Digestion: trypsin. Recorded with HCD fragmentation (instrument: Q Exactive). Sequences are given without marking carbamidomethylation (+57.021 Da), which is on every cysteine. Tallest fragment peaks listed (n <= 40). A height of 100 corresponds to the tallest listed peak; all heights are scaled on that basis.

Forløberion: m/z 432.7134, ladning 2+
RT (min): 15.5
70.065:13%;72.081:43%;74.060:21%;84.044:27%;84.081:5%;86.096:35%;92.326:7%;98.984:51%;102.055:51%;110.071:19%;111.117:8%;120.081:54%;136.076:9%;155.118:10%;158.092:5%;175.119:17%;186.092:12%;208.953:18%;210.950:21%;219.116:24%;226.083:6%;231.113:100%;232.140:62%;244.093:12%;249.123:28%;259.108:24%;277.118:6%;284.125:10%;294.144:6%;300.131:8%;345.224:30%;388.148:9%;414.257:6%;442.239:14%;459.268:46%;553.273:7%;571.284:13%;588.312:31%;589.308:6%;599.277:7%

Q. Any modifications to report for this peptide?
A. No, none to report.

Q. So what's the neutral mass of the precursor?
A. M = (m/z − 1.00728) × 2 = 863.412 Da.

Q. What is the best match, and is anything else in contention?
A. EFENLGR (confidence 0.99)

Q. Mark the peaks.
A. 232.140 y(2), 120.081 immonium F, 102.055 a(1), 459.268 y(4), 86.096 immonium L/I, 588.312 y(5), 345.224 y(3), 249.123 a(2), 84.044 immonium E-H2O, 259.108 b(2)-H2O, 175.119 y(1), 442.239 y(4)-NH3, 571.284 y(5)-NH3, 244.093 int. EN, 388.148 b(3)-H2O, 226.083 int. EN-H2O, 277.118 b(2), 158.092 y(1)-NH3

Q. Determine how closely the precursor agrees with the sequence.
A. Calculated m/z: 432.7141; error: -1.7 ppm.

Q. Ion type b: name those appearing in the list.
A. b2.